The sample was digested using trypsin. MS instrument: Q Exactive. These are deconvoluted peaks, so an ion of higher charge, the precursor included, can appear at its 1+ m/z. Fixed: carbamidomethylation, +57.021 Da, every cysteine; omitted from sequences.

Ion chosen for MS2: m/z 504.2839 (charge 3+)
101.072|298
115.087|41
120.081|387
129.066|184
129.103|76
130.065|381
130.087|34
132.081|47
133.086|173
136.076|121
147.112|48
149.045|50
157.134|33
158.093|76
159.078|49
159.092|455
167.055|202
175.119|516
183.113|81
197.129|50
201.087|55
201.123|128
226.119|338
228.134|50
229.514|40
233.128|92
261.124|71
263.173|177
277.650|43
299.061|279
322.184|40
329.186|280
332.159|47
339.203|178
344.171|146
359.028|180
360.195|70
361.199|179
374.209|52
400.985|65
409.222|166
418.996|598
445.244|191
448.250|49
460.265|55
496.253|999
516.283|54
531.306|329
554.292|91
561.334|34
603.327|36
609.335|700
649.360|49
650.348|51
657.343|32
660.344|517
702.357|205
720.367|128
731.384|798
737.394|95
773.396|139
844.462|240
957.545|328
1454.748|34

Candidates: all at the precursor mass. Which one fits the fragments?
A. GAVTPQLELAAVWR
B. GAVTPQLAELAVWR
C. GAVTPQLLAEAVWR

Answer: C

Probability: 99%
Marked peaks:
- a(2), 101.072
- b(2), 129.066
- y(1)-NH3, 158.093
- immonium W, 159.092
- y(1), 175.119
- b(3), 228.134
- b(4), 329.186
- int PQL, 339.203
- y(2)-NH3, 344.171
- y(2), 361.199
- y(3), 460.265
- y(4), 531.306
- b(6), 554.292
- b(7)-H2O, 649.360
- b(7)-NH3, 650.348
- y(5), 660.344
- y(6), 731.384
- y(7), 844.462
- y(8), 957.545